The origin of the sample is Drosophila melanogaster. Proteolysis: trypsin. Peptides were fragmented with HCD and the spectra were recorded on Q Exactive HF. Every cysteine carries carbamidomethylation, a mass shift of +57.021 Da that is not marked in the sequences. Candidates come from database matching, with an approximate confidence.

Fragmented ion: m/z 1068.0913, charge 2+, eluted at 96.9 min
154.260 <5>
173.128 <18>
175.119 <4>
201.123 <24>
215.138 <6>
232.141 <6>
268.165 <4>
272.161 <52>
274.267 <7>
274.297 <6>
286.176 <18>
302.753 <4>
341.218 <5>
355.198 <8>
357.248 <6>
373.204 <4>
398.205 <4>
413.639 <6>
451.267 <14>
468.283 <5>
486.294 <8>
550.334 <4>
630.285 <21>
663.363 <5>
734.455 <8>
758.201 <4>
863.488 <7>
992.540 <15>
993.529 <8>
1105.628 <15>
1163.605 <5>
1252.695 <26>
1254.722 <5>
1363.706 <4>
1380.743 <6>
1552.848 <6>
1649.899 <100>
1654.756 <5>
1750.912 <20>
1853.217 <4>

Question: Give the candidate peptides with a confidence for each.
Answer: SIAITPATQFLEELAVYLR (almost certain)

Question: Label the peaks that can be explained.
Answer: 173.128 is a2, 175.119 is y1, 201.123 is b2, 215.138 is int(IT), 268.165 is int(AIT-H2O), 272.161 is b3, 286.176 is int(AIT), 398.205 is int(PATQ), 451.267 is y3, 468.283 is b5-H2O, 486.294 is b5, 550.334 is y4, 734.455 is y6, 992.540 is y8, 1105.628 is y9, 1252.695 is y10, 1380.743 is y11, 1552.848 is y13, 1649.899 is y14